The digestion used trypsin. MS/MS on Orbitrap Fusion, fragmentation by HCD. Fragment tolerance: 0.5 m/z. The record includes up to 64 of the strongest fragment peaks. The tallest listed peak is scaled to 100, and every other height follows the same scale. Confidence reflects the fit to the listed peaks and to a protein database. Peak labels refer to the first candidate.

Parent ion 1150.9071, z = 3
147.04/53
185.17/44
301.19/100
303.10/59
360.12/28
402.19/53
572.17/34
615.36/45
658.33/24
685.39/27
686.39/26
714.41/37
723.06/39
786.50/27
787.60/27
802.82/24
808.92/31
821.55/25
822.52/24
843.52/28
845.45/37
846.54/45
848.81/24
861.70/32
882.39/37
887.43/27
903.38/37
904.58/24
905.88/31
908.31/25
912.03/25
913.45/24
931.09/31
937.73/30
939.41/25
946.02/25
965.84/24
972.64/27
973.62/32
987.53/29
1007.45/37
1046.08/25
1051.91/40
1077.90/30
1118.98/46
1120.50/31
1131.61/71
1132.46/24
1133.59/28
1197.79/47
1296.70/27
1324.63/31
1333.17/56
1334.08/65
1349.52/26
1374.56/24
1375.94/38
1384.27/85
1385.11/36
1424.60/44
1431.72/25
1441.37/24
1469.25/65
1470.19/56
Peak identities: 147.04 [y1] | 185.17 [a2] | 301.19 [y3] | 402.19 [y4] | 572.17 [b5] | 615.36 [y7] | 685.39 [b6] | 714.41 [y8] | 786.50 [b7] | 843.52 [b8] | 845.45 [y9] | 973.62 [y10] | 1051.91 [y20^2] | 1131.61 [y12] | 1132.46 [y12 iso1] | 1333.17 [y26^2] | 1349.52 [b13] | 1431.72 [y28-17^2 or y28-18^2]
Proposed peptide: VIC(pam)QGITGSQGSFHTQQAIEYGTKMVGGVTPGK
ID confidence: unlikely, 35%
Observed mass: 3449.699 Da